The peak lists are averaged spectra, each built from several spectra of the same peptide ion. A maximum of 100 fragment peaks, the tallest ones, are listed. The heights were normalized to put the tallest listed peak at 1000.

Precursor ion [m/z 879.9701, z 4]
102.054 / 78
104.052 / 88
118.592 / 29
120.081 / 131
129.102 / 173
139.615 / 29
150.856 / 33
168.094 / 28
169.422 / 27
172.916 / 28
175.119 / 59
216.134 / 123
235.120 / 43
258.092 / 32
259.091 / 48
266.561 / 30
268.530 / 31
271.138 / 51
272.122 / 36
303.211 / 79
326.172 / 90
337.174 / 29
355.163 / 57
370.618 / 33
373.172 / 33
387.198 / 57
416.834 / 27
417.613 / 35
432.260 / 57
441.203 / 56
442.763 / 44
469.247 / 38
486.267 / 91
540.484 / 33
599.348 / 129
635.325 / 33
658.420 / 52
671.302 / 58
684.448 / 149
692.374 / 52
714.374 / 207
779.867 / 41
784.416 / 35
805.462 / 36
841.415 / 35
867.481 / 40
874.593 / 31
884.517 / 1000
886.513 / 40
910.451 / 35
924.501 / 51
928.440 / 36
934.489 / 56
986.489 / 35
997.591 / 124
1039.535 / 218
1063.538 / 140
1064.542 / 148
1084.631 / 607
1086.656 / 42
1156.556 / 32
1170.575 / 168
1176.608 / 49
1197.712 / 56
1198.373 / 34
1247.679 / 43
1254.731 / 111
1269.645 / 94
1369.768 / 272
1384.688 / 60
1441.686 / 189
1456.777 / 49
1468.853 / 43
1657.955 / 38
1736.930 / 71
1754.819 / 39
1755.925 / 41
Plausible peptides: {"HPLAVSSLEELAN[+0.9840]GTFLPAIGEIDELDPKGVKR": 0.90}
Modifications: deamidation on N13
Calculated mass: 3515.8512 Da
Bonds covered: 12 of 32
Species: Escherichia coli
Stretches of unproven order: H1-P2, L3-S6, N13-L17, P18-D27, P28-V31
What each peak is: 175.12: y1 | 303.21: y2 | 684.45: y6 | 1736.93: y16 | 1456.78: y27²⁺ | 235.12: b2 | 692.37: b7 | 805.46: b8 | 934.49: b9 | 1063.54: b10 | 1176.61: b11 | 1247.68: b12 | 102.05: imm. E | 120.08: imm. F | 1064.54: b10 iso1

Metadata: Origin (species): Escherichia coli. Fragmentation was done with HCD.